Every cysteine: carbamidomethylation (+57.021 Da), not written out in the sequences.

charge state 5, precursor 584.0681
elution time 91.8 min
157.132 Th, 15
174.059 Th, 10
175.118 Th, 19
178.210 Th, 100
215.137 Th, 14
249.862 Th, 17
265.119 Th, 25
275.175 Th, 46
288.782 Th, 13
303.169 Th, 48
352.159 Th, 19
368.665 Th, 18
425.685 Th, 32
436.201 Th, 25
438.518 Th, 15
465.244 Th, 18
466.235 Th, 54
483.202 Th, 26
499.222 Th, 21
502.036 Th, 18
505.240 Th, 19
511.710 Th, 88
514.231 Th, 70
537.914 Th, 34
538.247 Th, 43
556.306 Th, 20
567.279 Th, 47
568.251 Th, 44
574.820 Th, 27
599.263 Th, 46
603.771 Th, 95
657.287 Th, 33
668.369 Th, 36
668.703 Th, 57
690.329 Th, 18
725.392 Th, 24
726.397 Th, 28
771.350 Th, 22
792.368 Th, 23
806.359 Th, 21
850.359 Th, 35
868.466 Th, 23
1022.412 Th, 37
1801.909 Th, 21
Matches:
- SSTSPDRIFFHLNAVALGDGGHYTCR with a calcium ion in place of two protons (+37.947 Da) (unlocalised): 90%
From protein: Alpha-1-B glycoprotein (A1BG, F7FJQ0); Protein positions: 303-328; Protein's organism: Macaca mulatta
Fragment matches:
mz,ion
175.12,y1
265.12,y6 3+
368.67,y5 2+
425.69,y7 2+
436.20,y3
438.52,b11 3+
483.20,y8 2+
511.71,y9 2+
514.23,b13 3+
537.91,b14 3+
538.25,b14 3+ M+1
568.25,y10 2+
599.26,y4
603.77,y11 2+
657.29,b11 2+
806.36,b14 2+
850.36,y7
1022.41,y9

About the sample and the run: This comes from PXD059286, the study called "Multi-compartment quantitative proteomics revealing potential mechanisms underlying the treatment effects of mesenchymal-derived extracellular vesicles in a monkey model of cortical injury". Biological source: Macaca mulatta. Recorded for this sample: material: depleted plasma; health: cortical injury of primary motor cortex; time: 14 days after injury (before second infusion). Digestion was done with trypsin. The measurements used Orbitrap Fusion Lumos as the mass spectrometer and HCD for fragmentation.